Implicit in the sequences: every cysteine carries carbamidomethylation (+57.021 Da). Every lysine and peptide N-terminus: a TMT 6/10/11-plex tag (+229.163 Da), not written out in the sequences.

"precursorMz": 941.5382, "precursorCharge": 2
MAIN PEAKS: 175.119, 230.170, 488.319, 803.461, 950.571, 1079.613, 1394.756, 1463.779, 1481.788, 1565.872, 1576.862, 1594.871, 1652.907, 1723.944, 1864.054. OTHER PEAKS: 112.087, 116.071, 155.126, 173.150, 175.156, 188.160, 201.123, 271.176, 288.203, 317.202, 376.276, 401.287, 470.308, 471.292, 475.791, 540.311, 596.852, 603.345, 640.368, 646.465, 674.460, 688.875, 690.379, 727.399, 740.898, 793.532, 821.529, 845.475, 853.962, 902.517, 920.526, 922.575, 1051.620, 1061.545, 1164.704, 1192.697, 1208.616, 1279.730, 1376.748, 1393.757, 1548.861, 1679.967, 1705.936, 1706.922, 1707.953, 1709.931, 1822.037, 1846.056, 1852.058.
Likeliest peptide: SKFEELSDSLIR - 0.99
Mods: only the fixed ones
Formula: C78[13C]8H142N18[15N]2O26
Precursor error: +0.3 ppm
Fragment assignments: immonium R-NH3 at 112.087, y1+ at 175.119, int. LS at 201.123, cleaved tag at 230.170, y2-NH3+ at 271.176, y2+ at 288.203, b1+ at 317.202, y3+ at 401.287, y4-H2O+ at 470.308, y4-NH3+ at 471.292, y4+ at 488.319, b6++ at 596.852, y5+ at 603.345, b7++ at 640.368, a2+ at 646.465, b2+ at 674.460, b8-H2O++ at 688.875, y6+ at 690.379, a3+ at 793.532, y7+ at 803.461, b3+ at 821.529, b11-H2O++ at 845.475, a4+ at 922.575, b4+ at 950.571, a5+ at 1051.620, y9+ at 1061.545, b5+ at 1079.613, a6+ at 1164.704, b6+ at 1192.697, y10+ at 1208.616, b7+ at 1279.730, b8-H2O+ at 1376.748, b8+ at 1394.756, b9-H2O+ at 1463.779, b9+ at 1481.788, y11+ at 1565.872, b10-H2O+ at 1576.862, b10+ at 1594.871, a11+ at 1679.967, b11+ at 1707.953

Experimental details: Species: Staphylococcus aureus. Two-dimensional thermal proteome profiling (temperature and ticagrelor concentration) was used to find proteins whose stability or abundance changes when Staphylococcus aureus lysate or live cells are exposed to the antiplatelet drug ticagrelor. This was part of a study of drug combinations in Gram-positive bacteria, where ticagrelor synergised with cationic antibiotics. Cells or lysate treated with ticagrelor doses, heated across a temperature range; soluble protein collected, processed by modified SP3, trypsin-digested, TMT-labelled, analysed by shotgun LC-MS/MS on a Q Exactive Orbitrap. Sample conditions: tmt mix: ticagrelor doses and temperatures (2D thermal proteome profiling). Cleaved with trypsin. The mass spectrometer used for acquisition was Q Exactive.